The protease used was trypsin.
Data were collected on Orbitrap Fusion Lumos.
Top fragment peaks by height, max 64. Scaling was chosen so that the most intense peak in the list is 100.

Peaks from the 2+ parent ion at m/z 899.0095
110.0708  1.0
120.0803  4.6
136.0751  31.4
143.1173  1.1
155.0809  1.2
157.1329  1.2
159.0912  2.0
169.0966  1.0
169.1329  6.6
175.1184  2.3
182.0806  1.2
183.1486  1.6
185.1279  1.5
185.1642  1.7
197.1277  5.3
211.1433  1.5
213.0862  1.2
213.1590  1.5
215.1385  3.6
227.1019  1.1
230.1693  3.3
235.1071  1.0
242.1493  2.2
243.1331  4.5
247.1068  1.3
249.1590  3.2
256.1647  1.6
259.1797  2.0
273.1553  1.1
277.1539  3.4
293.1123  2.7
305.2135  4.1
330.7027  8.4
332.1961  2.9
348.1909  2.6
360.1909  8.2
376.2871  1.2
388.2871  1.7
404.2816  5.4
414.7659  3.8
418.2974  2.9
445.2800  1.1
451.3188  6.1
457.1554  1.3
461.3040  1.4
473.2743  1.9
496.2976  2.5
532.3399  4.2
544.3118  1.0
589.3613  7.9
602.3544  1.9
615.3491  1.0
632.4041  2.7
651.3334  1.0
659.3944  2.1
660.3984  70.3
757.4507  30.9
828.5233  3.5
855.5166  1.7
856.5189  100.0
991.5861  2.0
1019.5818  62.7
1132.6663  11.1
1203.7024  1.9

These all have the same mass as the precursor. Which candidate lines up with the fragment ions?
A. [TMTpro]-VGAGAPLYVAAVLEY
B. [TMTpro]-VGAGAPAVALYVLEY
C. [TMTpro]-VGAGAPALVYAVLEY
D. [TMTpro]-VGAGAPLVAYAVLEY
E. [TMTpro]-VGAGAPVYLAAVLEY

E ([TMTpro]-VGAGAPVYLAAVLEY). Ion types: b and y; matched: 9 for A, 7 for B, 8 for C, 8 for D and 11 for E.

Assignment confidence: 0.99
Ions assigned: immonium Y 136.0751; LA-CO internal 157.1329; AP internal 169.0966; PV-CO internal 169.1329; y1 182.0806; LA internal 185.1279; VL-CO internal 185.1642; PV internal 197.1277; VL internal 213.1590; LE-CO internal 215.1385; AAV internal 242.1493; LE internal 243.1331; YL-CO internal 249.1590; LAA internal 256.1647; YL internal 277.1539; y2-H2O 293.1123; whole tag 305.2135; YLA internal 348.1909; PVY internal 360.1909; a1 376.2871; b1 404.2816; b2 461.3040; PVYL internal 473.2743; b3 532.3399; PVYLA internal 544.3118; b4 589.3613; PVYLAA internal 615.3491; a5 632.4041; b5 660.3984; b6 757.4507; a7 828.5233; b7 856.5189; a8 991.5861; b8 1019.5818; b9 1132.6663; b10 1203.7024